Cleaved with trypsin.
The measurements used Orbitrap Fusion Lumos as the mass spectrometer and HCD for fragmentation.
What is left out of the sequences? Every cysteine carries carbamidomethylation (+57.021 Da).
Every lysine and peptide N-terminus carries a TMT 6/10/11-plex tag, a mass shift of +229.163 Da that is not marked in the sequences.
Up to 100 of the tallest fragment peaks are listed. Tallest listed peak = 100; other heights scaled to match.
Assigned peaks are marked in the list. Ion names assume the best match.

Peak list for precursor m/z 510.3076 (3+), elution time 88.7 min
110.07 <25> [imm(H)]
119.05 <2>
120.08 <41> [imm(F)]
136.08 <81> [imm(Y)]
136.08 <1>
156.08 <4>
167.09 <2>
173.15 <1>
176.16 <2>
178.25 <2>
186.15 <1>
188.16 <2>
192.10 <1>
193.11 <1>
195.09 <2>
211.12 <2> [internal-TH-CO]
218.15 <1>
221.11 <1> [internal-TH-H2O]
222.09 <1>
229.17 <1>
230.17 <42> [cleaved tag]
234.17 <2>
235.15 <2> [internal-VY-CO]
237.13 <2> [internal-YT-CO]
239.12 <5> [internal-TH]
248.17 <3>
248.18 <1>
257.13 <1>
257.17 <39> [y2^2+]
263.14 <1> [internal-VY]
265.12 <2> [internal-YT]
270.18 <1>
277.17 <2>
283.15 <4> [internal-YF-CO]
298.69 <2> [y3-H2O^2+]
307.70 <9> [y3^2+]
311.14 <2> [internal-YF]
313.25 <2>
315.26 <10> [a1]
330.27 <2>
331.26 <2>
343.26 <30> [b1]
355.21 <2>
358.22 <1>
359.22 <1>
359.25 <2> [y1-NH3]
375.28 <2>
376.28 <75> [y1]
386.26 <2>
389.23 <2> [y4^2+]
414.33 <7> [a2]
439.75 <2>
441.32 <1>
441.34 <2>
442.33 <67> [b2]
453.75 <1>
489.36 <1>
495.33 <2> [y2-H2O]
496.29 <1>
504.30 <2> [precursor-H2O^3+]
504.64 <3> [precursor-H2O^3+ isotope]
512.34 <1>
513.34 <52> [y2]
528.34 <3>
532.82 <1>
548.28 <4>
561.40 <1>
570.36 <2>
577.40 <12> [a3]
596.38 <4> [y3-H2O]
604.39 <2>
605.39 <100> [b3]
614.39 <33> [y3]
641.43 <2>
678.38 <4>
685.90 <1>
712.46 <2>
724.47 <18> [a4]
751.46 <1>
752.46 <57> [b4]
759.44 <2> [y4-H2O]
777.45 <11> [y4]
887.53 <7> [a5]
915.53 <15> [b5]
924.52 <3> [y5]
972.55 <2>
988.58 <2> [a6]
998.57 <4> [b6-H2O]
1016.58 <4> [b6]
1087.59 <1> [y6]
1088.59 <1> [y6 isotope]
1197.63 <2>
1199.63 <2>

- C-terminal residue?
  Lysine, written K.

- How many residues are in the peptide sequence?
  8 residues.

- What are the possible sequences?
  * LVYFYTHK (0.99)

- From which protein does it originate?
  Radical SAM domain protein (Dhaf_4172, B8FTT8), residues 168 to 175.